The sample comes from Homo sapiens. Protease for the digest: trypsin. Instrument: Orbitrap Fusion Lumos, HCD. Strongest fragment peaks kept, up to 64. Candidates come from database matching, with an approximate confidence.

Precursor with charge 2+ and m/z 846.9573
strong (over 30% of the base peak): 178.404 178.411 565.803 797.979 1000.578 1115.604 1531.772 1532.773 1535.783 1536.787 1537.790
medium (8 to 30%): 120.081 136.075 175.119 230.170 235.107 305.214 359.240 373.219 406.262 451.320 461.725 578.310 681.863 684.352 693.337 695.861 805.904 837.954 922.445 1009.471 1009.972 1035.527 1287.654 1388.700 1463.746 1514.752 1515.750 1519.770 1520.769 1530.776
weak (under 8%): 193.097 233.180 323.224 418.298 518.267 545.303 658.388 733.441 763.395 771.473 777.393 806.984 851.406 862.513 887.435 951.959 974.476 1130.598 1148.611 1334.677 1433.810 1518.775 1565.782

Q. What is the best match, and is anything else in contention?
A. [TMTpro]-TGDDSAALLGELAR, high, 99%

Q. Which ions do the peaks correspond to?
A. y1+ (175.119) | whole tag (305.214) | y3+ (359.240) | b1+ (406.262) | y5+ (545.303) | b3+ (578.310) | y6+ (658.388) | b4+ (693.337) | y7+ (771.473) | p-H2O++ (837.954) | b6+ (851.406) | b7+ (922.445) | y10+ (1000.578) | b8+ (1035.527) | y11+ (1115.604) | b9-H2O+ (1130.598) | b9+ (1148.611) | y13+ (1287.654) | b11+ (1334.677)

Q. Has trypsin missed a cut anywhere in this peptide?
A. The peptide contains none.

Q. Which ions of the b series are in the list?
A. b1, b3, b4, b6, b7, b8, b9 and b11.